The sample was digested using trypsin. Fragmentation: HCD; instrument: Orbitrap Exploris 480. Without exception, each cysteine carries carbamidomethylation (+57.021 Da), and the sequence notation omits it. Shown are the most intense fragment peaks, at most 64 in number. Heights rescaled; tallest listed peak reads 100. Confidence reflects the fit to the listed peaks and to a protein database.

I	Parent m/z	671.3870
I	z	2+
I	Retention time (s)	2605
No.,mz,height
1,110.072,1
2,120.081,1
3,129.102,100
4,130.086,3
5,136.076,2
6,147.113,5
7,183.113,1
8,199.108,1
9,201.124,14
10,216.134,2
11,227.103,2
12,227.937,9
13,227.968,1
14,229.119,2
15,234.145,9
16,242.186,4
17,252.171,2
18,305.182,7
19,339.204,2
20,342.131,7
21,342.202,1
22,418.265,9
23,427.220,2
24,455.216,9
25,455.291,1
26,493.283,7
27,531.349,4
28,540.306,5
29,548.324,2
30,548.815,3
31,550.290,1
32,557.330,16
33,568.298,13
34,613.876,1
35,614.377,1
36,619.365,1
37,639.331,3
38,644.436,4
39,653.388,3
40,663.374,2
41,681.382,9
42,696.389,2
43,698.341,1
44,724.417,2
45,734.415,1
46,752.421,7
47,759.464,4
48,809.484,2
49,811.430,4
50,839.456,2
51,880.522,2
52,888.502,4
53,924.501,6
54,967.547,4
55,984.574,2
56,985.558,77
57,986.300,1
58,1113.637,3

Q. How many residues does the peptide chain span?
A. Residue count: 12.

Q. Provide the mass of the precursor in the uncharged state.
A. Result 1340.759 Da; calc: (m/z − 1.00728) × 2.

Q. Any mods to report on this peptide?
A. Yes, deamidation on N6.

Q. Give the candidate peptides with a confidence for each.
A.
1. DLKPEN(deam)LLLASK (secure, 99%)

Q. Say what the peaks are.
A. y1-H2O 129.102 | y1-NH3 130.086 | y1 147.113 | int. PE-CO 199.108 | a2 201.124 | y2-H2O 216.134 | int. PE 227.103 | b2 229.119 | y2 234.145 | int. LK 242.186 | y3 305.182 | b3-H2O 339.204 | int. PEN(deam) 342.131 | int. N(deam)LL 342.202 | y4 418.265 | int. PEN(deam)L 455.216 | int. N(deam)LLL 455.291 | y9++ 493.283 | y5 531.349 | y10-H2O++ 548.324 | y10-NH3++ 548.815 | y10++ 557.330 | int. PEN(deam)LL 568.298 | y11++ 613.876 | y11++ iso1 614.377 | y6 644.436 | int. PEN(deam)LLL 681.382 | b6 698.341 | y7 759.464 | b7 811.430 | y8 888.502 | b8 924.501 | y9-H2O 967.547 | y9 985.558 | y10 1113.637

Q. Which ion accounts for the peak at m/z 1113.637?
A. The m/z 1113.637 peak is y10, meaning the last 10 residues (KPENLLLASK), charge 1+.

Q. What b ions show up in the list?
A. b2, b6, b7 and b8.

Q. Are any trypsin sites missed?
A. None.

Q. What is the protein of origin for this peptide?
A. Calcium/calmodulin-dependent protein kinase type II subunit alpha (Camk2a, P11798, Mus musculus), residues 135 to 146; number of other genes with the same peptide: 11.